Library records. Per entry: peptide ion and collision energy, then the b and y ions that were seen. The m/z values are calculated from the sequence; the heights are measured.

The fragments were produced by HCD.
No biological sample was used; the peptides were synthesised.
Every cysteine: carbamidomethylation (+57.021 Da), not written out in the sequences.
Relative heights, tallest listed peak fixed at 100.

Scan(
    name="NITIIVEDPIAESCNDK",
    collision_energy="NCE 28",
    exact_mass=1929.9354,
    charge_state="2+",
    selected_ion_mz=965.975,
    peakList=[(147.113,5,"y1"),(228.134,51,"b2"),(262.140,2,"y2"),(329.182,33,"b3"),(376.183,2,"y3"),(442.266,49,"b4"),(536.213,11,"y4"),(555.350,39,"b5"),(623.245,30,"y5"),(654.419,17,"b6"),(752.288,18,"y6"),(783.461,7,"b7"),(823.325,26,"y7"),(898.488,9,"b8"),(936.409,5,"y8"),(1033.462,100,"y9"),(1148.489,52,"y10"),(1277.531,66,"y11"),(1376.600,86,"y12"),(1489.684,56,"y13"),(1602.768,9,"y14"),(1703.816,5,"y15")]
)

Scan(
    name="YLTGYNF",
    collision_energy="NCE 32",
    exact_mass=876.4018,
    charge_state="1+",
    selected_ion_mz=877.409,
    peakList=[(166.086,13,"y1"),(277.155,100,"b2"),(280.129,96,"y2"),(378.202,27,"b3"),(435.224,37,"b4"),(443.193,16,"y3"),(598.287,12,"b5"),(601.262,12,"y5")]
)

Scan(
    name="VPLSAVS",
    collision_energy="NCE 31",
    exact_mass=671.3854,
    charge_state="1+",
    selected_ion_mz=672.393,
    peakList=[(197.128,38,"b2"),(205.118,6,"y2"),(310.213,21,"b3"),(363.187,4,"y4"),(397.245,21,"b4"),(468.282,100,"b5"),(567.350,40,"b6"),(573.324,23,"y6")]
)

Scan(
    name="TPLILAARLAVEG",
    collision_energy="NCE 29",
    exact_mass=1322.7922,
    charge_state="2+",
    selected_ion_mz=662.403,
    peakList=[(199.108,23,"b2"),(205.082,12,"y2"),(304.150,9,"y3"),(312.192,75,"b3"),(375.187,1,"y4"),(418.771,5,"b8++"),(425.276,42,"b4"),(475.313,8,"b9++"),(488.271,1,"y5"),(510.832,21,"b10++"),(538.360,14,"b5"),(560.366,14,"b11++"),(609.397,5,"b6"),(611.880,8,"y12++"),(624.887,14,"b12++"),(644.373,7,"y6"),(680.434,1,"b7"),(715.410,24,"y7"),(786.447,56,"y8"),(836.535,4,"b8"),(899.531,100,"y9"),(949.619,4,"b9"),(1012.615,38,"y10"),(1020.656,16,"b10"),(1119.725,14,"b11"),(1125.699,21,"y11"),(1222.752,1,"y12")]
)

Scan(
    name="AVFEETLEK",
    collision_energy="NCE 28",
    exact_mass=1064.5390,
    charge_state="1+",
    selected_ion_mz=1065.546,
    peakList=[(147.113,8,"y1"),(171.113,7,"b2"),(276.155,15,"y2"),(318.181,18,"b3"),(389.239,42,"y3"),(447.224,36,"b4"),(490.287,100,"y4"),(576.266,37,"b5"),(619.330,49,"y5"),(677.314,75,"b6"),(748.372,31,"y6"),(790.398,32,"b7"),(895.441,53,"y7"),(919.441,29,"b8"),(994.509,5,"y8")]
)

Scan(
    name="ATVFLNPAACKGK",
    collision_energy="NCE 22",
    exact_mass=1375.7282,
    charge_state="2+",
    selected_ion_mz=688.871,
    peakList=[(147.113,4,"y1"),(204.134,12,"y2"),(272.160,4,"b3"),(332.229,5,"y3"),(419.229,22,"b4"),(492.260,6,"y4"),(532.313,18,"b5"),(553.295,55,"y10++"),(563.297,4,"y5"),(602.829,38,"y11++"),(646.356,17,"b6"),(653.353,12,"y12++"),(731.387,100,"y7"),(845.430,75,"y8"),(958.514,44,"y9"),(1105.582,37,"y10"),(1204.651,4,"y11")]
)

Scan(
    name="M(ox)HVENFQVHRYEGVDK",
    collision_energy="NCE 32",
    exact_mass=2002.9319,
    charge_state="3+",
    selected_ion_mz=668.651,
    peakList=[(147.113,43,"y1"),(257.110,12,"b4++"),(262.140,37,"y2"),(285.102,51,"b2"),(384.170,27,"b3"),(418.230,14,"y4"),(502.251,8,"y8++"),(513.213,6,"b4"),(547.272,8,"y5"),(551.786,6,"y9++"),(615.815,6,"y10++"),(627.255,8,"b5"),(689.349,10,"y11++"),(710.336,16,"y6"),(729.341,6,"b11++"),(746.371,24,"y12++"),(774.324,10,"b6"),(793.862,8,"b12++"),(810.892,75,"y13++"),(822.373,16,"b13++"),(860.426,100,"y14++"),(866.437,16,"y7"),(871.907,8,"b14++"),(902.383,8,"b7"),(928.956,16,"y15++"),(929.420,22,"b15++"),(1003.496,22,"y8"),(1102.564,14,"y9"),(1230.623,8,"y10")]
)

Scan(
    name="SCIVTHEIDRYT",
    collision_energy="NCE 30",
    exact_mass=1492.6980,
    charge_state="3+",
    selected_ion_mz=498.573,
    peakList=[(120.066,11,"y1"),(248.070,55,"b2"),(283.129,2,"y2"),(361.154,6,"b3"),(439.230,11,"y3"),(460.222,1,"b4"),(467.225,69,"y7++"),(517.749,69,"y8++"),(554.257,12,"y4"),(561.270,1,"b5"),(567.283,65,"y9++"),(623.825,100,"y10++"),(667.341,24,"y5"),(703.840,17,"y11++"),(796.384,40,"y6"),(933.442,14,"y7"),(1034.490,18,"y8"),(1133.559,2,"y9")]
)

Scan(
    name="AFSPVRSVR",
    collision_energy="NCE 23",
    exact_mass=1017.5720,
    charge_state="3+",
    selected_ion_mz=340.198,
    peakList=[(175.119,1,"y1"),(219.113,5,"b2"),(357.224,12,"y6++"),(400.741,100,"y7++"),(474.275,34,"y8++")]
)

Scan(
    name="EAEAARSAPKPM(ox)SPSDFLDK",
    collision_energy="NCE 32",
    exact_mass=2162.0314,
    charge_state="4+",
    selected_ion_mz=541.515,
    peakList=[(147.113,21,"y1"),(201.087,13,"b2"),(261.650,2,"y4++"),(262.140,31,"y2"),(375.224,13,"y3"),(411.206,11,"y7++"),(454.722,1,"y8++"),(459.895,2,"y12+++"),(522.292,24,"y4"),(564.619,14,"y15+++"),(576.766,45,"y10++"),(588.298,55,"y16+++"),(611.977,100,"y17+++"),(628.305,4,"b6"),(637.319,16,"y5"),(640.813,4,"y11++"),(654.991,77,"y18+++"),(678.670,14,"y19+++"),(689.340,34,"y12++"),(724.351,13,"y6"),(724.858,3,"y13++"),(768.374,17,"y14++"),(786.374,2,"b8"),(821.404,22,"y7"),(908.436,11,"y8"),(1055.471,3,"y9"),(1152.524,11,"y10")]
)

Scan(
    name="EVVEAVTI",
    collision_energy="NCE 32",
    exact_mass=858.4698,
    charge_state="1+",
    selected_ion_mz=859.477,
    peakList=[(229.118,100,"b2"),(233.150,14,"y2"),(328.187,40,"b3"),(457.229,51,"b4"),(528.266,95,"b5"),(627.335,11,"b6"),(728.383,5,"b7")]
)

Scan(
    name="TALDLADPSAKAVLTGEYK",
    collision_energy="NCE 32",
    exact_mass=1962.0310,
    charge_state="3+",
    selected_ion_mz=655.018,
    peakList=[(147.113,11,"y1"),(173.092,62,"b2"),(286.176,8,"b3"),(310.176,20,"y2"),(401.203,10,"b4"),(496.240,7,"y4"),(504.790,2,"y9++"),(514.287,3,"b5"),(540.308,2,"y10++"),(542.288,1,"b11++"),(583.824,3,"y11++"),(597.288,10,"y5"),(627.340,2,"b13++"),(632.351,100,"y12++"),(689.864,14,"y13++"),(700.351,2,"b7"),(710.372,14,"y6"),(725.383,25,"y14++"),(781.925,27,"y15++"),(809.440,10,"y7"),(839.438,49,"y16++"),(880.477,18,"y8"),(895.980,36,"y17++"),(931.499,4,"y18++"),(1008.572,10,"y9"),(1079.609,4,"y10"),(1166.642,5,"y11"),(1253.674,2,"b13"),(1263.694,23,"y12"),(1378.721,4,"y13"),(1449.758,2,"y14")]
)

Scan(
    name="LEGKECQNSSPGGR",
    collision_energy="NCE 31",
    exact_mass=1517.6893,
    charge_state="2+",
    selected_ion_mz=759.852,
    peakList=[(243.134,12,"b2"),(289.162,3,"y3"),(386.215,41,"y4"),(428.250,6,"b4"),(473.247,15,"y5"),(557.293,15,"b5"),(560.279,15,"y6"),(610.278,15,"y11++"),(638.789,100,"y12++"),(674.322,18,"y7"),(703.310,24,"y13++"),(717.324,6,"b6"),(802.380,15,"y8"),(845.382,3,"b7"),(959.425,3,"b8"),(962.411,41,"y9"),(1046.457,3,"b9"),(1091.453,47,"y10"),(1133.489,9,"b10"),(1276.570,12,"y12")]
)